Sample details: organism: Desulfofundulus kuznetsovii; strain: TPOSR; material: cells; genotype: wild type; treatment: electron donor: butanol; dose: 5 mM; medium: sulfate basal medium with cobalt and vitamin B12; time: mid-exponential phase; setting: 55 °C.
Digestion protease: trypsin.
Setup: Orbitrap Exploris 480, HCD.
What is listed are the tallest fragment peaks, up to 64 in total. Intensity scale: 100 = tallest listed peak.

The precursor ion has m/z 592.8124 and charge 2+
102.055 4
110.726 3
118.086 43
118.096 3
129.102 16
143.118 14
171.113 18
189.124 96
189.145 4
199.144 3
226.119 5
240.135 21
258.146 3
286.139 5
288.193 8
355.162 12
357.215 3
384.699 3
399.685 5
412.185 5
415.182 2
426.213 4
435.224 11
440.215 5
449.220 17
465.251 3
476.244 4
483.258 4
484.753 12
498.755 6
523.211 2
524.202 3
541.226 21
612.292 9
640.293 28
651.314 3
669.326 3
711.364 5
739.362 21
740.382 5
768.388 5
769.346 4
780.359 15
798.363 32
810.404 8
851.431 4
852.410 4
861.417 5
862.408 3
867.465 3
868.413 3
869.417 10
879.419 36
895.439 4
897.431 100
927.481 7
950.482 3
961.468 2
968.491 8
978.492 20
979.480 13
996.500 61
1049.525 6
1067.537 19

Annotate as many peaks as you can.
102.06 is a1 | 118.09 is y1 | 171.11 is y2-H2O | 189.12 is y2 | 199.14 is int VV | 226.12 is int PQ | 240.14 is b2-H2O | 258.15 is b2 | 286.14 is int GEV | 288.19 is y3 | 355.16 is int PQE | 399.69 is b7^2 | 412.19 is int PQEG | 415.18 is int EGEV | 440.22 is b8-H2O^2 | 449.22 is b8^2 | 465.25 is b4-H2O | 483.26 is b4 | 498.76 is b9^2 | 541.23 is int PQEGE | 640.29 is int PQEGEV | 651.31 is b6-H2O | 669.33 is b6 | 780.36 is b7-H2O | 798.36 is b7 | 879.42 is b8-H2O | 897.43 is b8 | 927.48 is y9 | 978.49 is b9-H2O | 979.48 is b9-NH3 | 996.50 is b9 | 1049.53 is b10-H2O | 1067.54 is b10

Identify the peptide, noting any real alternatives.
  EKPQEGEVVAV 0.99

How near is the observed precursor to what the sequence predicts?
A theoretical m/z of 592.8115 puts the error at +1.5 ppm.

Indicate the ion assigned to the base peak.
For m/z 897.431, the assignment is b8: the first 8 residues (EKPQEGEV), charge 1+.

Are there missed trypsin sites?
The peptide contains none.